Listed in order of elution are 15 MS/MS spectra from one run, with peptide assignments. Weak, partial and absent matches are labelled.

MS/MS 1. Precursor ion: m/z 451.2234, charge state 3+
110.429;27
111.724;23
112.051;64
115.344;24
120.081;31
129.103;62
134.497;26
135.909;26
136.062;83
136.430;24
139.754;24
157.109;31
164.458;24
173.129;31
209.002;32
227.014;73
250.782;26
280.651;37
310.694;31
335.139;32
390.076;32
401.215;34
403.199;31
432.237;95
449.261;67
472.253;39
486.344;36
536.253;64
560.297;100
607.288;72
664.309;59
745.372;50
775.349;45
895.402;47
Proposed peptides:
1) RQFQQGAAGNM[Oxidation]K (90%)
Taxon: Homo sapiens
Peak identities:
120.081,imm. F
129.103,y1-H2O
280.651,b4 2+
401.215,y4-CH4SO
432.237,b3
472.253,y5-CH4SO
536.253,y5
560.297,b4
607.288,y6
664.309,y7
745.372,b6

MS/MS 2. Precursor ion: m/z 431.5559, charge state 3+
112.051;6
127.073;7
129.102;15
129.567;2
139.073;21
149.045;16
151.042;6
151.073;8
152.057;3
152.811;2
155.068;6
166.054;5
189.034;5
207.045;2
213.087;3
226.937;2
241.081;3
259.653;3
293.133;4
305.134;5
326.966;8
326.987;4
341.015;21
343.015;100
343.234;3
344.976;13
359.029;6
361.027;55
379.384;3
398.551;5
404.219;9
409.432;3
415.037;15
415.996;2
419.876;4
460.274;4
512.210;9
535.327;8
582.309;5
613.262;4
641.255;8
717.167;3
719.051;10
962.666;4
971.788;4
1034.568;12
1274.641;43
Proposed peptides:
1) EEDREVKKLM[Oxidation] (90%)
Taxon: Homo sapiens
Peak identities:
166.054,y1
241.081,b2-H2O
259.653,y4-NH3 2+
343.234,y3-CH4SO
460.274,y7 2+
512.210,b4-H2O
535.327,y4
582.309,y9 2+
641.255,b5-H2O
1034.568,y8

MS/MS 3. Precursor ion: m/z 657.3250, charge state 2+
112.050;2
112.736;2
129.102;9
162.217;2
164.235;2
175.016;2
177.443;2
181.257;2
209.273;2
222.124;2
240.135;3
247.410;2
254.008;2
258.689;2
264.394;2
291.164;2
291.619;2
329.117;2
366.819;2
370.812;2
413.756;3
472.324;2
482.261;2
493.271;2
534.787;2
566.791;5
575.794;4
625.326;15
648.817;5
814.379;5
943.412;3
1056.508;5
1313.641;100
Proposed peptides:
1) KEIETQKQM[Oxidation]Y (99%)
Taxon: Homo sapiens
Peak identities:
240.135,b2-H2O
329.117,y2
482.261,b4-H2O
493.271,b8 2+
566.791,b9 2+
625.326,precursor-CH4SO 2+
648.817,precursor-NH3 2+
814.379,y6
943.412,y7
1056.508,y8
1313.641,precursor

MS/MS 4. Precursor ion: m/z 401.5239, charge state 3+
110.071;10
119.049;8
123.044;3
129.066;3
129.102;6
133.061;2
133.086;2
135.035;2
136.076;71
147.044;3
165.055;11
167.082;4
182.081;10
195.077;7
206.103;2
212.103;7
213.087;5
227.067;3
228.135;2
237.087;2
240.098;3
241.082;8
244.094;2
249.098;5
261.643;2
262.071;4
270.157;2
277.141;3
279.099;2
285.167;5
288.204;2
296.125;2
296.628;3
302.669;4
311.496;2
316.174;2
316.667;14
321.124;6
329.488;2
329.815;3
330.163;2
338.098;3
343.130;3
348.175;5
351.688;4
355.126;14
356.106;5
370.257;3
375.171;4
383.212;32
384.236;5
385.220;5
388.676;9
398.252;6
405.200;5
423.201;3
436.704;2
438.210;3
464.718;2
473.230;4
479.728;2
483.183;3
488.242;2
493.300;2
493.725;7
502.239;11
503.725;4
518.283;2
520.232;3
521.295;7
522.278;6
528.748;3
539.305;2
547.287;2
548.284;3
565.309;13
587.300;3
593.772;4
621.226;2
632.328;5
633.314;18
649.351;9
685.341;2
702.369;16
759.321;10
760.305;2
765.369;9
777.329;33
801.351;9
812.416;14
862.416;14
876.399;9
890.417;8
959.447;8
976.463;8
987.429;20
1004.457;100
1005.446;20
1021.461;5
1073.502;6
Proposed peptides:
1) QEDQHRINY (99%)
Taxon: Homo sapiens
Peak identities:
110.071,imm. H
136.076,imm. Y
182.081,y1
228.135,int. IN
240.098,b2-H2O
241.082,b2-NH3
244.094,int. DQ
279.099,y2-NH3
296.125,y2
351.688,y5 2+
355.126,b3-H2O
356.106,b3-NH3
384.236,int. RIN
388.676,b6-H2O 2+
464.718,y7-NH3 2+
473.230,y7 2+
483.183,b4-H2O
502.239,b8-H2O 2+
521.295,int. HRIN
528.748,y8-H2O 2+
548.284,y4-NH3
565.309,y4
621.226,b5-NH3
685.341,y5-NH3
702.369,y5
777.329,b6-NH3
890.417,b7-NH3
1004.457,b8-NH3

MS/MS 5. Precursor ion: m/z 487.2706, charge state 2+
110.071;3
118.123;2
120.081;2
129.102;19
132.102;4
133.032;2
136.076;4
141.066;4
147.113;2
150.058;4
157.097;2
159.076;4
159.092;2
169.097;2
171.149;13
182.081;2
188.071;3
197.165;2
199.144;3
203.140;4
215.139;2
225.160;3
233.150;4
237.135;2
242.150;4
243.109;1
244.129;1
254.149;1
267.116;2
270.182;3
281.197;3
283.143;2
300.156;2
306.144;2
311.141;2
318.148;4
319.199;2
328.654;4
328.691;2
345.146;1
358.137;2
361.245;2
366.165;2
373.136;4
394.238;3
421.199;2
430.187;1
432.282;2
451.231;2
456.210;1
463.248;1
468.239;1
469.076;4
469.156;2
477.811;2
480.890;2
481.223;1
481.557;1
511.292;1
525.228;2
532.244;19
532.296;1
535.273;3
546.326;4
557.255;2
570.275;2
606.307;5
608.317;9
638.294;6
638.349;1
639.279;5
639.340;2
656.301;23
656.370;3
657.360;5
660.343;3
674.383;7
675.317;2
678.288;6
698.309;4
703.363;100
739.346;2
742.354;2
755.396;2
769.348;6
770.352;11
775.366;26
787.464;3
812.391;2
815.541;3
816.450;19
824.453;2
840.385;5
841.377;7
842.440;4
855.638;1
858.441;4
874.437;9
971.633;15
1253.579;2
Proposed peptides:
1) GEIQNAKTL (90%)
Taxon: Homo sapiens
Peak identities:
132.102,y1
159.076,a2
215.139,y2-H2O
233.150,y2
300.156,b3
328.691,y6-H2O 2+
361.245,y3
394.238,y7 2+
432.282,y4
525.228,b5-NH3
546.326,y5
656.370,y6-H2O
657.360,y6-NH3
674.383,y6
787.464,y7
842.440,b8
Another precursor seems to contribute: GVLPASEATK (2+, m/z 486.77): y1 147.113, b2 157.097, b3 270.182, y3 319.199, y5 535.273, y6 606.307, y7 703.363, y8 816.450

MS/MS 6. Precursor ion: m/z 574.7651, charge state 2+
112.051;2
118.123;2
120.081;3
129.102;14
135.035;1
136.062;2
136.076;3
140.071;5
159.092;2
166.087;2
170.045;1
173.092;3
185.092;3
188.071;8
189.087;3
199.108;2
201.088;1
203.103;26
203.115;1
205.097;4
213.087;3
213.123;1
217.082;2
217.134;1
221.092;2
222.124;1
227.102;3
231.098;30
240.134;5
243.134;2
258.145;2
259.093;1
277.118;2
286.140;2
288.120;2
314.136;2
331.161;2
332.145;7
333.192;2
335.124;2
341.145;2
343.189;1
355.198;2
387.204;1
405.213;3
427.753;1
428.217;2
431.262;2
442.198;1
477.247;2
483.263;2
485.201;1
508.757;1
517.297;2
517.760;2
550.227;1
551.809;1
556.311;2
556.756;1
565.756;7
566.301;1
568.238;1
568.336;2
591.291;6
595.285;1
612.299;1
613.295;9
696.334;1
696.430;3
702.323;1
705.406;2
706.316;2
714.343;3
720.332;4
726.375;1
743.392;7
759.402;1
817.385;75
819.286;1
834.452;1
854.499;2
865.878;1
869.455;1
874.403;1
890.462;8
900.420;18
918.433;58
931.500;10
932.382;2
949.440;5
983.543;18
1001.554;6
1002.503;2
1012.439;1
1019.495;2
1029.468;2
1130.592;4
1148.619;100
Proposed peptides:
1) TETPENGSKW (99%)
Taxon: Homo sapiens
Peak identities:
159.092,imm. W
199.108,int. TP
203.103,a2
205.097,y1
213.087,b2-H2O
227.102,int. PE
231.098,b2
314.136,b3-H2O
332.145,b3
333.192,y2
341.145,int. PEN
477.247,y4
485.201,int. PENGS
565.756,precursor-H2O 2+
591.291,y5
613.295,int. PENGSK
702.323,y6-H2O
720.332,y6
817.385,y7
900.420,y8-H2O
918.433,y8
1029.468,y9-H2O
Another precursor seems to contribute: KEFPEKQEL (2+, m/z 574.30): b2 258.145, b3 405.213, y4 517.297, y6 743.392, b6 759.402, y7 890.462

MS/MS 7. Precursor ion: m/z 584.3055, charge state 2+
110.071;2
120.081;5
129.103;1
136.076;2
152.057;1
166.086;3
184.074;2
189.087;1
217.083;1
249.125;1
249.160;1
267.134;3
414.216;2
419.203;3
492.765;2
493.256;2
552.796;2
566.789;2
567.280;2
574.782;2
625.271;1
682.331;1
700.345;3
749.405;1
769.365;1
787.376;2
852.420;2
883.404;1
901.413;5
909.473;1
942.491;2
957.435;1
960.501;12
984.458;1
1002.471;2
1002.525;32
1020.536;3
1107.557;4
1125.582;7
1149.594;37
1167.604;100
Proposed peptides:
1) RFDEARARF (60%)
Peak identities:
120.081,imm. F
166.086,y1
419.203,b3
492.765,b8-H2O 2+
493.256,b8-NH3 2+
749.405,y6
1002.525,b8
1167.604,precursor
Another precursor seems to contribute: IYHNTASNTF (2+, m/z 584.28): y2 267.134, b3 414.216, b6 700.345, b7 787.376, b8 901.413

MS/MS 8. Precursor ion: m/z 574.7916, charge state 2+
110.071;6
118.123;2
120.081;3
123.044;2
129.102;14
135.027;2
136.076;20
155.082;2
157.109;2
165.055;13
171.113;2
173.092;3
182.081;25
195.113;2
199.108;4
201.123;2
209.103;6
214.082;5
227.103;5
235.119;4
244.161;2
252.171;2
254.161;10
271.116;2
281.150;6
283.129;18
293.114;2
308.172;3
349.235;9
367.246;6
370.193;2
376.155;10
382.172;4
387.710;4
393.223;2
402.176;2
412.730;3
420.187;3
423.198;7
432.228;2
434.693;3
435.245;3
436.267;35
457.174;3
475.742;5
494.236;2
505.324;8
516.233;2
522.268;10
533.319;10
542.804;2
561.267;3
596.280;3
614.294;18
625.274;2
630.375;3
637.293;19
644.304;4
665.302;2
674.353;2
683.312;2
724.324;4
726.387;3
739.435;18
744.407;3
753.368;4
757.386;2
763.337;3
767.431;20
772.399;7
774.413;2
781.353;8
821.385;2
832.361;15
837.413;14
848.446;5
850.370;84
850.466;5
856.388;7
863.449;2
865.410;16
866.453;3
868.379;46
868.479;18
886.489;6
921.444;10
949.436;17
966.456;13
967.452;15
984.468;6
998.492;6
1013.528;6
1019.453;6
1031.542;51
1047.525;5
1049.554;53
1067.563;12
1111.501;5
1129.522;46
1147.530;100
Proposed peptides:
1) TPSHAMKITY (90%)
Taxon: Homo sapiens
Peak identities:
110.071,imm. H
136.076,imm. Y
171.113,a2
182.081,y1
199.108,b2
283.129,y2
423.198,b4
432.228,y7 2+
475.742,y8 2+
494.236,b5
625.274,b6
726.387,y6
753.368,b7
848.446,b8-H2O
863.449,y7
866.453,b8
1047.525,y9

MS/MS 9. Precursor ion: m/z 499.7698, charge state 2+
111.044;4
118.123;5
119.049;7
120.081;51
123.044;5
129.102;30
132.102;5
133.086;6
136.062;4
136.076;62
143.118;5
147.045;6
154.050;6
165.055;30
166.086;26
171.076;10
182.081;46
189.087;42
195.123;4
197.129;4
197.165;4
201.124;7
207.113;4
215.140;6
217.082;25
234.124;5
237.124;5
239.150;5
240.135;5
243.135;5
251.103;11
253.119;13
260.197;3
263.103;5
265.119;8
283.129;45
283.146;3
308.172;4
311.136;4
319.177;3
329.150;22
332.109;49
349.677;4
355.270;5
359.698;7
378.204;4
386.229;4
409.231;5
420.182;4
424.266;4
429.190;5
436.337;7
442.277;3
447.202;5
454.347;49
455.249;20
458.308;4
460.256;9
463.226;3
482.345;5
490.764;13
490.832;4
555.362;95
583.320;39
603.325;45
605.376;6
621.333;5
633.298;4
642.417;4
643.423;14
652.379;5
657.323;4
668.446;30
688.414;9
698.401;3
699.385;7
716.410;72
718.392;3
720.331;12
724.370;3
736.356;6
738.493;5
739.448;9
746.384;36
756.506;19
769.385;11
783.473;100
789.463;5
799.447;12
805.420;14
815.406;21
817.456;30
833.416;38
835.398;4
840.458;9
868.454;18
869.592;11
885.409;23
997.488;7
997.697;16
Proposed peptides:
1) KQAGAFLTY (90%)
Taxon: Homo sapiens
Peak identities:
120.081,imm. F
136.076,imm. Y
182.081,y1
239.150,b2-H2O
240.135,b2-NH3
265.119,y2-H2O
283.129,y2
378.204,y3-H2O
409.231,b8 2+
490.764,precursor-H2O 2+
603.325,b6
688.414,a7
698.401,b7-H2O
699.385,b7-NH3
716.410,b7
724.370,y7-H2O
789.463,a8
799.447,b8-H2O
817.456,b8
Another precursor seems to contribute: SEDLPRAVI (2+, m/z 500.28): y1 132.102, b2 217.082, b3 332.109, y4 458.308, y5 555.362, y6 668.446, b7 769.385, y7 783.473, b8 868.454

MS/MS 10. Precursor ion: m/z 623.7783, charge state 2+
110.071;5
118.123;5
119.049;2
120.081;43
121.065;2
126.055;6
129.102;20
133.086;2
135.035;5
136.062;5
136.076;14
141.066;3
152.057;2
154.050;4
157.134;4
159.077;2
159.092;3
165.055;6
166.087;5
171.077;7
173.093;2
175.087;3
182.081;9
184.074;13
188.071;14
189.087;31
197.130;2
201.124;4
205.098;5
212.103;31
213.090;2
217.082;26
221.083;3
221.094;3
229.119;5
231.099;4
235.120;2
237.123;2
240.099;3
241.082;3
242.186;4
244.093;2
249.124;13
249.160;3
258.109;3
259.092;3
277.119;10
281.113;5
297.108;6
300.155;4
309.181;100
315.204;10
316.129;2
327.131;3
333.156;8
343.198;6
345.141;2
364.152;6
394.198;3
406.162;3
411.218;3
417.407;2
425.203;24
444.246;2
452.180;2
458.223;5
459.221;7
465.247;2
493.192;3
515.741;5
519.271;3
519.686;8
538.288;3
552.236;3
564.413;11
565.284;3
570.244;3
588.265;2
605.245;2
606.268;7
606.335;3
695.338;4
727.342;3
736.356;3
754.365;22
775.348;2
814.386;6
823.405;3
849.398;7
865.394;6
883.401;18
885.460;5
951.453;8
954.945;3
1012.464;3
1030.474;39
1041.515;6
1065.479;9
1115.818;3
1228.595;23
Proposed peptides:
1) SEFEESIKDY (99%)
Taxon: Homo sapiens
Peak identities:
120.081,imm. F
136.076,imm. Y
182.081,y1
189.087,a2
217.082,b2
297.108,y2
364.152,b3
406.162,int. EFE
425.203,y3
444.246,int. SIKD
493.192,b4
515.741,y8 2+
538.288,y4
736.356,y6-H2O
754.365,y6
865.394,y7-H2O
883.401,y7
1012.464,y8-H2O
1030.474,y8
1065.479,b9

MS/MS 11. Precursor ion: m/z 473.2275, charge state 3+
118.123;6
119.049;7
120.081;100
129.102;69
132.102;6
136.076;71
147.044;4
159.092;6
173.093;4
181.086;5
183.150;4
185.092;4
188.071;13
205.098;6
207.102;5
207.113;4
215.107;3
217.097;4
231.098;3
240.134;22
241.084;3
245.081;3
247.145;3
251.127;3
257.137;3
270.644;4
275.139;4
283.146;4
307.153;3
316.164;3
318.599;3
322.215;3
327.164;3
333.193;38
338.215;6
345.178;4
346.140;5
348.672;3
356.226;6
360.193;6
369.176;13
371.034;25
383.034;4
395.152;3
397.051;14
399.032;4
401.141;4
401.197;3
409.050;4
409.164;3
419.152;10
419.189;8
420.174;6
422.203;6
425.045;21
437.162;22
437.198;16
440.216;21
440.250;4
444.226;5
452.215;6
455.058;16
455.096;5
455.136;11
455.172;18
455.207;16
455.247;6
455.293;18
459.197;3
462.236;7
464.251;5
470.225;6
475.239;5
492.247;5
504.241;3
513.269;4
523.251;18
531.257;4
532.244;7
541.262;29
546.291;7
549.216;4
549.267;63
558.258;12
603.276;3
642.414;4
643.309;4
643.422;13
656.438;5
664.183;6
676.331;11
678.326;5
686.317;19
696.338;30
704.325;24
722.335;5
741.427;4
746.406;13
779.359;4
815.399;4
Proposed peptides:
1) EEKATYFSEKW (99%)
Taxon: Homo sapiens
Peak identities:
120.081,imm. F
136.076,imm. Y
159.092,imm. W
173.093,int. AT
185.092,b3-H2O 2+
205.098,y1
231.098,a2
241.084,b2-H2O
275.139,y4 2+
316.164,y2-NH3
327.164,int. SEK-H2O
333.193,y2
345.178,int. SEK
348.672,y5 2+
369.176,b3-H2O
440.216,b4-H2O
444.226,y3-H2O
462.236,y3
464.251,int. KATY
492.247,int. FSEK
531.257,y4-H2O
532.244,y4-NH3
541.262,b5-H2O
549.267,y4
678.326,y5-H2O
696.338,y5
704.325,b6-H2O
722.335,b6

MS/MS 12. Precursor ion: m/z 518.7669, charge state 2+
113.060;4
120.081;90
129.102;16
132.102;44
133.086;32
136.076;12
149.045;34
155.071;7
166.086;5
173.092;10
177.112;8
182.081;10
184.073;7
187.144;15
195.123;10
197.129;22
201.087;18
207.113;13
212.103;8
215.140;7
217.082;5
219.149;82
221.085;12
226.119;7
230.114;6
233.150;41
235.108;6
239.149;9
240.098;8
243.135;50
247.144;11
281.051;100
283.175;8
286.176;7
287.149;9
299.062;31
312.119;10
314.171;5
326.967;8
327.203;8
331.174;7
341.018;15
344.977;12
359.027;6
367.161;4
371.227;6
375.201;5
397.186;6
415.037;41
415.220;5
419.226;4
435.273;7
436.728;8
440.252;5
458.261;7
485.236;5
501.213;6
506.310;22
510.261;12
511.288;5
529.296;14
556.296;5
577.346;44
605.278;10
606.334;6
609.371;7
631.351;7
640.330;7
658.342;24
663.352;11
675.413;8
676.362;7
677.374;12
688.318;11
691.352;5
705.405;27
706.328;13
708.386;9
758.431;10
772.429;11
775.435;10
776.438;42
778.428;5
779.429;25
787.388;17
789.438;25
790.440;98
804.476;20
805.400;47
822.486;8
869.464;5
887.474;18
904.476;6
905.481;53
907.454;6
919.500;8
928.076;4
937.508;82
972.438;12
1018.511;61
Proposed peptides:
1) QEAMAALRF (90%)
Taxon: Homo sapiens
Peak identities:
120.081,imm. F
166.086,y1
230.114,a2
240.098,b2-H2O
312.119,b3-NH3
435.273,y3
506.310,y4
510.261,precursor-NH3 2+
577.346,y5
691.352,y6-NH3
708.386,y6
779.429,y7

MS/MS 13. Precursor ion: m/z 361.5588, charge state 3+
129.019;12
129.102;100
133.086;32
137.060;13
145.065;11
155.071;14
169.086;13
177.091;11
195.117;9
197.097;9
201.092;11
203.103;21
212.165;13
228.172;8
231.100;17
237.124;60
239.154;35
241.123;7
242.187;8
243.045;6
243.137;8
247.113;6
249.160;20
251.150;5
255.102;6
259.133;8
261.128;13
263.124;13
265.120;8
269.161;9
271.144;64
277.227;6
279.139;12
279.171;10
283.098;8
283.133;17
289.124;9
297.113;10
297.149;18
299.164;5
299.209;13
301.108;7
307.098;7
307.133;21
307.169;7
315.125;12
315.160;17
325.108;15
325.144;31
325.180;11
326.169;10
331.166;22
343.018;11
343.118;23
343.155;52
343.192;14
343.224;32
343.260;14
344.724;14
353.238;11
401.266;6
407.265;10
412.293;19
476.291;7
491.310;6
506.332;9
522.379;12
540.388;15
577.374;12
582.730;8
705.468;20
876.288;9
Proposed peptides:
1) TYLKAVKLF (90%)
Taxon: Homo sapiens
Peak identities:
237.124,a2
247.113,b2-H2O
265.120,b2
279.171,y2
344.724,y6-NH3 2+
353.238,y6 2+
401.266,y7-NH3 2+
407.265,y3
491.310,y8 2+
506.332,y4
577.374,y5
705.468,y6

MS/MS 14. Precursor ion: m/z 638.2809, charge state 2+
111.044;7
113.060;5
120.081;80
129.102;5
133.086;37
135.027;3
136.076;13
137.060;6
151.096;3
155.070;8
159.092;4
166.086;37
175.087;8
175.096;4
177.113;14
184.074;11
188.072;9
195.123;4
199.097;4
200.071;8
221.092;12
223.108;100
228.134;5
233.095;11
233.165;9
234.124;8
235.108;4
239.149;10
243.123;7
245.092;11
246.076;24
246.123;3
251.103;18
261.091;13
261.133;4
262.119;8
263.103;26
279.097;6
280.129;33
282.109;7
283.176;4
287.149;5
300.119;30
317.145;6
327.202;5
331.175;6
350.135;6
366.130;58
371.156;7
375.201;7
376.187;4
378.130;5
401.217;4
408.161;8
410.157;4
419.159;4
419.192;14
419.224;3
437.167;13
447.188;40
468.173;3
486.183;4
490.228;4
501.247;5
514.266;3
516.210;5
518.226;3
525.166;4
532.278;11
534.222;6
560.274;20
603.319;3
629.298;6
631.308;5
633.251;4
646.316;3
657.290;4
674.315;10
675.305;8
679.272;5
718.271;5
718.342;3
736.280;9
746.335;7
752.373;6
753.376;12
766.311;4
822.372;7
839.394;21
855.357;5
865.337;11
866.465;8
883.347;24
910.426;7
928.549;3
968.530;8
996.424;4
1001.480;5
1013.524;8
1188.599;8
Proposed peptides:
1) SYDAPSDFINF (99%)
Taxon: Homo sapiens
Peak identities:
120.081,imm. F
136.076,imm. Y
166.086,y1
223.108,a2
228.134,int. IN
233.095,b2-H2O
251.103,b2
262.119,y2-H2O
263.103,y2-NH3
279.097,int. YD
280.129,y2
282.109,int. PSD-H2O
300.119,int. PSD
350.135,int. YDA
366.130,b3
371.156,int. DAPS
375.201,y3-H2O
376.187,y3-NH3
419.159,b4-H2O
437.167,b4
447.188,int. YDAP
490.228,int. DFIN
516.210,b5-H2O
534.222,b5
560.274,int. PSDFI
674.315,int. PSDFIN
718.271,b7-H2O
736.280,b7
822.372,y7-NH3
839.394,y7
855.357,a8
865.337,b8-H2O
883.347,b8
910.426,y8
996.424,b9

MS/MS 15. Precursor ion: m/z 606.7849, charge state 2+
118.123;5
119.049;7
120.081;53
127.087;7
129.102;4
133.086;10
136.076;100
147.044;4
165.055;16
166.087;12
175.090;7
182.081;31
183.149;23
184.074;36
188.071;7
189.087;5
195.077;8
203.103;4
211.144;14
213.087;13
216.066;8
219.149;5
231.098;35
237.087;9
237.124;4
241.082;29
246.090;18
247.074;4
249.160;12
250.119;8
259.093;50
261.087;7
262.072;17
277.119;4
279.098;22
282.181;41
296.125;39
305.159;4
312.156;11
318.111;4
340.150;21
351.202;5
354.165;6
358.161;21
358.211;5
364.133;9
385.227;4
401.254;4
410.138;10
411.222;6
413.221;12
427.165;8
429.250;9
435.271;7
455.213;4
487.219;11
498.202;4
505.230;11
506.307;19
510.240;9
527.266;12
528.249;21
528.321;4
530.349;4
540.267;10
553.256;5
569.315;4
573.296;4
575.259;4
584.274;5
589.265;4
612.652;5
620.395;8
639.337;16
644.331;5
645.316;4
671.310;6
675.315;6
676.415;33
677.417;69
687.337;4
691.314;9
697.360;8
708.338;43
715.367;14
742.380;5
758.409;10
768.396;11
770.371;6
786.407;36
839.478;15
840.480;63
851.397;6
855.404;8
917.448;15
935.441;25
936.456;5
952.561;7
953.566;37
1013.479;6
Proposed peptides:
1) EEVFPLAMNY (99%)
Peak identities:
120.081,imm. F
136.076,imm. Y
182.081,y1
183.149,int. PL-CO
211.144,int. PL
231.098,a2
241.082,b2-H2O
246.090,int. MN
259.093,b2
279.098,y2-NH3
282.181,int. PLA
296.125,y2
340.150,b3-H2O
358.161,b3
358.211,int. FPL
410.138,y3-NH3
413.221,int. PLAM
427.165,y3
429.250,int. FPLA
487.219,b4-H2O
498.202,y4
505.230,b4
527.266,int. PLAMN
584.274,b5-H2O
691.314,y6-NH3
697.360,b6-H2O
708.338,y6
715.367,b6
758.409,a7
768.396,b7-H2O
786.407,b7
855.404,y7
917.448,b8
1013.479,b9-H2O
Another precursor seems to contribute: EELYGLALRF (2+, m/z 605.83): y1 166.087, y3 435.271, y4 506.307, y6 676.415, y7 839.478, y8 952.561

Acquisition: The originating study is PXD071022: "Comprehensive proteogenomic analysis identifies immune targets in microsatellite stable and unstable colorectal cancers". The biological source of the sample is Homo sapiens. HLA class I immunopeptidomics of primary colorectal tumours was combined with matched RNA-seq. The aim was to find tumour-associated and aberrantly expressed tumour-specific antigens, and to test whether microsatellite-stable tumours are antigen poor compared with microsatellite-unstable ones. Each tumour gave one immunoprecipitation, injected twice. Sample details: material: primary tumor tissue (sigmoid colon); clinical group: colon adenocarcinoma; extract: HLA class I peptides (W6/32 immunoprecipitation). These peptides were analyzed without prior protease digestion. Spectra were acquired on Orbitrap Ascend.